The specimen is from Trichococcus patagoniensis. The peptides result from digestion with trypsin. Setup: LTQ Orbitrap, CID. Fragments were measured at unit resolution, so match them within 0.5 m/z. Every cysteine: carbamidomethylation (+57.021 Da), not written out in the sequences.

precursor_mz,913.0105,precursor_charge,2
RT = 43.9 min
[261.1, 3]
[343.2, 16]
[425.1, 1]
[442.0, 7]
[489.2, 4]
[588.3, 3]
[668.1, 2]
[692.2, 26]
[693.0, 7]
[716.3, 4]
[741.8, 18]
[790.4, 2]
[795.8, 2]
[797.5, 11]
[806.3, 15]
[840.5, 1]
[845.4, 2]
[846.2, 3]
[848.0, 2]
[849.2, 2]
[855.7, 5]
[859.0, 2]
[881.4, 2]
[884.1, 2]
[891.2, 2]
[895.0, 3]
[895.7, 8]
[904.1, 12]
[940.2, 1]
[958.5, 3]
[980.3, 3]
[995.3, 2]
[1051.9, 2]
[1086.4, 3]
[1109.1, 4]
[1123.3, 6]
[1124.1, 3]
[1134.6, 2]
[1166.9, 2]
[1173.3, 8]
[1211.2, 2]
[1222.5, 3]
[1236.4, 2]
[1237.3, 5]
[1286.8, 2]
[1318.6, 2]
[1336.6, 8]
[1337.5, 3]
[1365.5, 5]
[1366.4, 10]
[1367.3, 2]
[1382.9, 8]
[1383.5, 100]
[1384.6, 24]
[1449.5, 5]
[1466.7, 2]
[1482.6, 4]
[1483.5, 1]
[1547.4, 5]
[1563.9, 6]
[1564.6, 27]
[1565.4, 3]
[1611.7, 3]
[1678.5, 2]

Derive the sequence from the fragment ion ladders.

The 2+ precursor ion, m/z 913.0105, has neutral mass 1824.006 Da.

y series, C-terminal residue first, counted from water plus a proton (19.018):
y2 261.1: +242.1 = a gap that may be E + L/I, or K/Q + N (this step gives no order)
y4 489.2: +228.1 = a gap that may be D + L/I, or E + V, or M + P, or N + N (this step gives no order)
y5 588.3: +99.1 = V
y6 716.3: +128.0 = K/Q
y7 845.4: +129.1 = E
y8 958.5: +113.1 = L/I
y9 1086.4: +127.9 = K/Q
y10 1173.3: +86.9 = S
y12 1383.5: +210.2 = a gap that may be L/I + P (this step gives no order)
y13 1482.6: +99.1 = V
y14 1611.7: +129.1 = E
From the end of the y ladder to the whole peptide (MH+): 213.3 = a gap that may be G + R, or N + V (this step gives no order)

Take a proton (1.007) as the start and read the b series from the N-terminus:
b? 343.2: +342.2 = a gap that may be R + W (this step gives no order)
b? 442.0: +98.8 = V
b? 980.3: +538.3 = a gap (residues unknown)
b? 1237.3: +257.0 = a gap that may be A + W, or C(+57.02) + P, or E + K/Q, or R + T (this step gives no order)
b? 1336.6: +99.3 = V
b? 1449.5: +112.9 = L/I
b? 1564.6: +115.1 = D
b? 1678.5: +113.9 = N
From the last b ion to the whole peptide (MH+ - H2O): 128.5 = K/Q

Partial sequence: (213.3 Da)EV(210.2 Da)S(K/Q)LE(K/Q)VLDN(K/Q). L stands for leucine or isoleucine, which have the same mass.

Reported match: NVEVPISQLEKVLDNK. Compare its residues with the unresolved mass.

213.3: NV, 213.111 by calculation
210.2: PI, 210.137 by calculation
Total: 1823.999 Da calculated, 1824.006 Da from the precursor.

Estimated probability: 99%
Peak annotations: 261.1 = y2; 489.2 = y4; 588.3 = y5; 716.3 = y6; 845.4 = y7; 958.5 = y8; 1086.4 = y9; 1173.3 = y10; 1383.5 = y12; 692.2 = y12^2; 1482.6 = y13; 741.8 = y13^2; 1611.7 = y14; 806.3 = y14^2; 855.7 = y15^2; 343.2 = b3; 442.0 = b4; 980.3 = b9; 1237.3 = b11; 1336.6 = b12; 1449.5 = b13; 1564.6 = b14; 1678.5 = b15; 1365.5 = y12-H2O; 1366.4 = y12-NH3; 797.5 = y14-H2O^2; 849.2 = b8-H2O; 1318.6 = b12-H2O; 904.1 = parent-H2O^2; 1337.5 = b12+i; 1367.3 = y12-NH3+i; 1384.6 = y12+i; 1483.5 = y13+i